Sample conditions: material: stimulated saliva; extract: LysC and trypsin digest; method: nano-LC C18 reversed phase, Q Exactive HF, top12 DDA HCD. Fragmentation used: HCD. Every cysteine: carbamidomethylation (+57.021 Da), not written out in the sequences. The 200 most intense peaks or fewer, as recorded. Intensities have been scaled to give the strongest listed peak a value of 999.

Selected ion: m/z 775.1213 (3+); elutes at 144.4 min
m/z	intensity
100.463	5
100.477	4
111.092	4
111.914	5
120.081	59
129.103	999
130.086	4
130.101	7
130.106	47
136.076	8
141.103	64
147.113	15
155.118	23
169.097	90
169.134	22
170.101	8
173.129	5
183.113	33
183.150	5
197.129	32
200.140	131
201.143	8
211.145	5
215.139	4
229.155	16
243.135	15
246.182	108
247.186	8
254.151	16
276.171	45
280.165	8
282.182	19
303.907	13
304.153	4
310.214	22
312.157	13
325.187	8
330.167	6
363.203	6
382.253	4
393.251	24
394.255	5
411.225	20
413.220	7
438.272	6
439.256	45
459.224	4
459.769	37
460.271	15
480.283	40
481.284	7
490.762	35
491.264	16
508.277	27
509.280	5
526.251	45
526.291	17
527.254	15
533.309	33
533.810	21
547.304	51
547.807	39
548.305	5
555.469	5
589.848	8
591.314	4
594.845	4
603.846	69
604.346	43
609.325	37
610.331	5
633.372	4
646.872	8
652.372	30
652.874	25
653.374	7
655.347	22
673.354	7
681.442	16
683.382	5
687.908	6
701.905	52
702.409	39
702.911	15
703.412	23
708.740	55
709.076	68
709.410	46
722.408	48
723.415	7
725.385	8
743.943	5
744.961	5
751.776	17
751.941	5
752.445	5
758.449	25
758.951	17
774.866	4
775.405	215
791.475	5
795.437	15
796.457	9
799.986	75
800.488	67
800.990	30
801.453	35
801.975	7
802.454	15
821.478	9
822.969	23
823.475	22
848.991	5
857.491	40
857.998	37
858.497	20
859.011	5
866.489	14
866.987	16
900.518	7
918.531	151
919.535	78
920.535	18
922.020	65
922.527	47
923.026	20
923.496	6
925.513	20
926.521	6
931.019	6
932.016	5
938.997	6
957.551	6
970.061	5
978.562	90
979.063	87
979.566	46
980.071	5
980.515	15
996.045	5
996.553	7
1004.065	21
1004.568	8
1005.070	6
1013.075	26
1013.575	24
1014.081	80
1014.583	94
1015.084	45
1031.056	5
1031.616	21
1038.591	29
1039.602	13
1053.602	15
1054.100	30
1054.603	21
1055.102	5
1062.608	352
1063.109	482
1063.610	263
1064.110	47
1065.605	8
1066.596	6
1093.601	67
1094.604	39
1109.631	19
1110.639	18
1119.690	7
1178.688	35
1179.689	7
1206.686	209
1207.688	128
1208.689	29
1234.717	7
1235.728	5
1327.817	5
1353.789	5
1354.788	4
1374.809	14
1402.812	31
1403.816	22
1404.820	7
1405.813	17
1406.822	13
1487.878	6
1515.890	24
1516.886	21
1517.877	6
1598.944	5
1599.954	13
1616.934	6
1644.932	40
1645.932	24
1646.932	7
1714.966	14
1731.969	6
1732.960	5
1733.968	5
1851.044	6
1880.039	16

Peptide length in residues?
It contains 21 residues.

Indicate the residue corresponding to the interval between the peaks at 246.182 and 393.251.
A residue mass of 147.068, that of phenylalanine (F), matches the observed gap of 147.069.

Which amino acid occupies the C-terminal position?
Valine (V).

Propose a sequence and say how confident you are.
1) AKPALEDLRQGLLPVLESFKV	99%

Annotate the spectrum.
246.182  y2
393.251  y3
197.129  y3^2
480.283  y4
609.325  y5
722.408  y6
821.478  y7
918.531  y8
459.769  y8^2
1031.616  y9
799.986  y14^2
922.020  y16^2
978.562  y17^2
1014.081  y18^2
1062.608  y19^2
708.740  y19^3
200.140  b2
725.385  b7
646.872  b12^2
1405.813  b13
751.941  b14^2
229.155  y2-NH3
591.314  y5-H2O
900.518  y8-H2O
791.475  y14-NH3^2
848.991  y15-NH3^2
1053.602  y19-H2O^2
1054.100  y19-NH3^2
183.113  b2-NH3
280.165  b3-NH3
411.225  b8-NH3^2
282.182  internal-PAL
310.214  internal-LPV
312.157  internal-LES-H2O
330.167  internal-LES
363.203  internal-SFK
439.256  internal-PVLE
526.251  internal-PALED
526.291  internal-PVLES
673.354  internal-PVLESF
120.081  F immonium
201.143  b2 iso1
247.186  y2 iso1
394.255  y3 iso1
460.271  y8^2 iso1
481.284  y4 iso1
527.254  internal-PALED iso1
610.331  y5 iso1
709.076  y19^3 iso1
709.410  y19^3 iso2
723.415  y6 iso1
752.445  b14^2 iso1
800.488  y14^2 iso1
800.990  y14^2 iso2
919.535  y8 iso1
920.535  y8 iso2
922.527  y16^2 iso1
923.026  y16^2 iso2
979.063  y17^2 iso1
979.566  y17^2 iso2
980.071  y17^2 iso3
1014.583  y18^2 iso1
1015.084  y18^2 iso2
1054.603  y19-NH3^2 iso1
1055.102  y19-NH3^2 iso2
1063.109  y19^2 iso1
1063.610  y19^2 iso2
1064.110  y19^2 iso3
1406.822  b13 iso1